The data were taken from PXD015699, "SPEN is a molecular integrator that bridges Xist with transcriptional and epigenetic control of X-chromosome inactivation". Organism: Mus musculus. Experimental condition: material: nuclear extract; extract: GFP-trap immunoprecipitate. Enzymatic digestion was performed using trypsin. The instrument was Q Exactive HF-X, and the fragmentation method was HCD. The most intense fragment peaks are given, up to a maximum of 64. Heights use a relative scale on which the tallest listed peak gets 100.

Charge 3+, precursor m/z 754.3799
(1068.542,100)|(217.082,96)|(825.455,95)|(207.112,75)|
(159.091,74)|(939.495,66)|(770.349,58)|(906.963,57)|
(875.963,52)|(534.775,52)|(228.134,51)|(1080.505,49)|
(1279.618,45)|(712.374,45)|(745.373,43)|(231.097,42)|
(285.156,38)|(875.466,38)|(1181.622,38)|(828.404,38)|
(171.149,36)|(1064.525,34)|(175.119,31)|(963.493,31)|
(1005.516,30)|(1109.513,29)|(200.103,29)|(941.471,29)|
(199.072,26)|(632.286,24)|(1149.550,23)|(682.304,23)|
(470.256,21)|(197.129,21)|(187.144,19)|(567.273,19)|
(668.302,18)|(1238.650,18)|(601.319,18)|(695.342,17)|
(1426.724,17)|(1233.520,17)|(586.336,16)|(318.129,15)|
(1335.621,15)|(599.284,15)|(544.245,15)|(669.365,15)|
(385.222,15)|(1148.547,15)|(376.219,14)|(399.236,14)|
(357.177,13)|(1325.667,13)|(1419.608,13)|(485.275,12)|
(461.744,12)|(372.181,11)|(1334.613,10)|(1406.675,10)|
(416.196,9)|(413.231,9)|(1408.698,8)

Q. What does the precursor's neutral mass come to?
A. 2260.118 Da. Working: subtract the proton mass 1.00728 from the m/z, then multiply by 3.

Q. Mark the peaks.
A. {"b3+": 200.103, "y2-H2O+": 217.082, "internal LN": 228.134, "internal TE": 231.097, "y3-H2O+": 318.129, "internal LNE": 357.177, "internal RDL": 385.222, "b9++": 413.231, "b10-NH3++": 461.744, "b10++": 470.256, "b11++": 534.775, "b7+": 599.284, "b8-NH3+": 695.342, "b8+": 712.374, "b9+": 825.455, "b18++": 906.963, "b10+": 939.495, "b19++": 963.493, "b20-NH3++": 1005.516, "b11+": 1068.542, "y10+": 1080.505, "b12+": 1181.622, "b13+": 1238.650, "b14+": 1325.667, "b15-H2O+": 1408.698, "b15+": 1426.724}

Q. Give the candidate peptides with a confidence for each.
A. AGAAGRDLLNELGSTKEELTES
Match confidence: very high

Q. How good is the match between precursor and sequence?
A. Calculated m/z: 754.3800; error: -0.2 ppm.